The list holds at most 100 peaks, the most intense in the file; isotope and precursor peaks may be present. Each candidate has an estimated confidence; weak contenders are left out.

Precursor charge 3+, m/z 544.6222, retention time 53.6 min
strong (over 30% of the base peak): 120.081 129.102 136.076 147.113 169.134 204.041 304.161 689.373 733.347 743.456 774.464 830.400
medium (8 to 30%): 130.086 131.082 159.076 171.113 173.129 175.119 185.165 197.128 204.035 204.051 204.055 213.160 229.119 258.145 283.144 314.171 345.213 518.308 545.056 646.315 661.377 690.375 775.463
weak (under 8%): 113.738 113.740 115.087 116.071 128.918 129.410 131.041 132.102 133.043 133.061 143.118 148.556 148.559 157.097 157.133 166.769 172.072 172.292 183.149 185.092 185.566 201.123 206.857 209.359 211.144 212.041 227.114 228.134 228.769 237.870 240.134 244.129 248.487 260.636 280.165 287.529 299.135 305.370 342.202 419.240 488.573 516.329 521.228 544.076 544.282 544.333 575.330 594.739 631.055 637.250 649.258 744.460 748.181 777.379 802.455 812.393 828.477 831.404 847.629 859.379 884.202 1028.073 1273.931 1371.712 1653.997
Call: RVYVGNLPSNIDER - secure
Mods: none | Formula: C70H114N22O23 | Calculated mass: 1630.8427 Da | Mass error: +1.3 ppm | Intensity explained: 37% | Bonds covered: 9 of 13 | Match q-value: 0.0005 | Residues whose order the peaks leave open: R1-Y3, N10-D12
Fragment annotation: 120.081 b2-NH3^2+ | 136.076 immonium Y | 175.119 y1 | 299.135 int(PSN) | 304.161 y2 | 419.240 b3 | 518.308 b4 | 575.330 b5 | 646.315 y5 | 661.377 a6 | 689.373 b6 | 690.375 b6 M+1 | 733.347 y6 | 774.464 a7 | 775.463 a7 M+1 | 802.455 b7 | 812.393 y7-H2O | 830.400 y7 | 831.404 y7 M+1

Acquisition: Protease used: trypsin. Instrument for these spectra: Q Exactive.